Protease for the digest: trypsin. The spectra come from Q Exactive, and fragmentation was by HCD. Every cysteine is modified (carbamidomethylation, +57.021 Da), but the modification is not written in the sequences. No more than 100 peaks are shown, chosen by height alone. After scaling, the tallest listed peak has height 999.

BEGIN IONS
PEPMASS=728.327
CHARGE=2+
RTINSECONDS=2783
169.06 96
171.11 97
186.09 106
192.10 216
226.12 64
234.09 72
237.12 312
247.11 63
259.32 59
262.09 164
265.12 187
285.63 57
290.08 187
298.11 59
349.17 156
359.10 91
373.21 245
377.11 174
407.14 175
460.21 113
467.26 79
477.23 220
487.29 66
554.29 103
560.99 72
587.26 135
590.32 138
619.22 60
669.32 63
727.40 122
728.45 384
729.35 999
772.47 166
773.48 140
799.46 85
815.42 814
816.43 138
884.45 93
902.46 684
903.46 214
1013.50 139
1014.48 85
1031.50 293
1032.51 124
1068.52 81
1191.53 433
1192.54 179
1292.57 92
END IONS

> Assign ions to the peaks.
349.17 [y3] | 477.23 [y4] | 590.32 [y5] | 815.42 [y7] | 902.46 [y8] | 1031.50 [y9] | 1191.53 [y10] | 1292.57 [y11] | 265.12 [b2] | 460.21 [y4-NH3] | 884.45 [y8-H2O] | 1013.50 [y9-H2O] | 1014.48 [y9-NH3] | 587.26 [y10-H2O(2+)] | 247.11 [b2-H2O] | 407.14 [b3-H2O] | 237.12 [a2] | 226.12 [int PQ] | 234.09 [int TC-CO] | 262.09 [int TC] | 290.08 [int CE] | 359.10 [int CES-H2O] | 377.11 [int CES] | 467.26 [int PQIQ] | 554.29 [int PQIQS] | 669.32 [int PQIQSD] | 816.43 [y7 13C] | 903.46 [y8 13C] | 1032.51 [y9 13C] | 1192.54 [y10 13C]

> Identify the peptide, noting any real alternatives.
YTCESPQIQSDK (0.99)

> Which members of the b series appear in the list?
b2.

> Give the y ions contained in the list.
y3, y4, y5, y7, y8, y9, y10 and y11.